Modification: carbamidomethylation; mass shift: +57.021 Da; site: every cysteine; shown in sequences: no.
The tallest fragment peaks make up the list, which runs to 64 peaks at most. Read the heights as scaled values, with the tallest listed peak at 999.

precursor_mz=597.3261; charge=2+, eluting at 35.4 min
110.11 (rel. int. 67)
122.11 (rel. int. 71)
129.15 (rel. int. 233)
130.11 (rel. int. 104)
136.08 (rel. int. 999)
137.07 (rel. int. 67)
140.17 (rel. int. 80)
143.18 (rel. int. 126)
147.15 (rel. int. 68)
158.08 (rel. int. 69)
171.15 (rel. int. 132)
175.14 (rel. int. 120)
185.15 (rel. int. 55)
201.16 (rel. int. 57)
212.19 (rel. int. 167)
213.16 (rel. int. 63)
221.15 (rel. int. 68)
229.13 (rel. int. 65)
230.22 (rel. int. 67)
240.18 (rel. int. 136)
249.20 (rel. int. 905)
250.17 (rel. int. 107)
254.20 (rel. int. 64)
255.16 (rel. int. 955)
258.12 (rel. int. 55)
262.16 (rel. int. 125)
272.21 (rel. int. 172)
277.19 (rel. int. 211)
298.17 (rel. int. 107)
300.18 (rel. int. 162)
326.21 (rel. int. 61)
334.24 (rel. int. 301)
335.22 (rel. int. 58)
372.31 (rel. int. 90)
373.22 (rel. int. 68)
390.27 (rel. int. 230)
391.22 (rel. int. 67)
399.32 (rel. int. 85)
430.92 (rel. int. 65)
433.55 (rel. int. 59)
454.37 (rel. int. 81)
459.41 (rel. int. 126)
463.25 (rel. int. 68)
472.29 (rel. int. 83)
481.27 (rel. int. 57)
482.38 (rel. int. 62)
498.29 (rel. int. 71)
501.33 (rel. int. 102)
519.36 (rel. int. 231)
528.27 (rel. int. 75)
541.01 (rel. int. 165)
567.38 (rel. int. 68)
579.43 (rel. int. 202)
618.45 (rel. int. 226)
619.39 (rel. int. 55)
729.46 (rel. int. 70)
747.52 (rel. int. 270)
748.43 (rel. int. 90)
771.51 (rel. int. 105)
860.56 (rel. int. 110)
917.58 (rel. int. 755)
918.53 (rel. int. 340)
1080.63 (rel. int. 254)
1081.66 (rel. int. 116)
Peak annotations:
* 129.15 = y1-H2O+
* 136.08 = imm(Y)
* 147.15 = y1+
* 249.20 = a2+
* 262.16 = y2+
* 277.19 = b2+
* 334.24 = b3+
* 372.31 = y3-H2O+
* 390.27 = y3+
* 391.22 = y3+ iso1
* 430.92 = y7++
* 459.41 = y8++
* 501.33 = y4-H2O+
* 519.36 = y4+
* 541.01 = y9++
* 618.45 = y5+
* 619.39 = y5+ iso1
* 729.46 = y6-H2O+
* 747.52 = y6+
* 748.43 = y6+ iso1
* 860.56 = y7+
* 917.58 = y8+
* 918.53 = y8+ iso1
* 1080.63 = y9+
* 1081.66 = y9+ iso1
First choice: LYGLEVEKDK
Probability correct: 0.99
PTMs: none
Backbone bonds with an ion: 9 of 9
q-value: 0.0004
Precursor neutral mass: 1192.638 Da
Order not shown by the fragments: none

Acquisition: Source species: Trypanosoma brucei. Digestion: trypsin. Fragmentation was carried out by HCD, with Orbitrap Fusion Lumos as the instrument. MS2 resolution: low (0.5 m/z tolerance).